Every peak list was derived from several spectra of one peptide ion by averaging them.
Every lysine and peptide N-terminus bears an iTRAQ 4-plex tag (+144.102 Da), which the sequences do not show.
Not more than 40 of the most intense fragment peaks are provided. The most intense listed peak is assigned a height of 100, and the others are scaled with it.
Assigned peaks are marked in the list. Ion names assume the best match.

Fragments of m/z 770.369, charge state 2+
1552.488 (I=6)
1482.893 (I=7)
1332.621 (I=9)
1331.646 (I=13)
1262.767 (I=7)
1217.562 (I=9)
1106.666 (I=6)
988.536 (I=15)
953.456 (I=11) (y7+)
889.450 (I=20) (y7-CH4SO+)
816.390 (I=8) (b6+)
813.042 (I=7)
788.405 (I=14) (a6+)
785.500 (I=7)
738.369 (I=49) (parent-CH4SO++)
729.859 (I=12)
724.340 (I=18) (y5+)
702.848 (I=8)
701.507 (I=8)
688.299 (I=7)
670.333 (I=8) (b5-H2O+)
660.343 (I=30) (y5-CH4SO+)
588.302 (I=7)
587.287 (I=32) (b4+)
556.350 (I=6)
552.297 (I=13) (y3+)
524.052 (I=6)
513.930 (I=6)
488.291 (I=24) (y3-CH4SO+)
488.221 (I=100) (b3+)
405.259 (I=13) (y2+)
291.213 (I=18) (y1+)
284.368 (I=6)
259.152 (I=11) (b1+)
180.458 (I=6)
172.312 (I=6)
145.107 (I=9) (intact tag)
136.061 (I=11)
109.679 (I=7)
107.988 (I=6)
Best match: NNDVTQGDM(ox)NK (99%)
Calculated mass: 1538.7239 Da
Intensity explained: 67%
Cleavages seen: 7 of 10
Stretches of unproven order: N2-D3, T5-Q6, G7-D8

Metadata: Organism of origin: Plasmodium falciparum. The fragments were produced by HCD.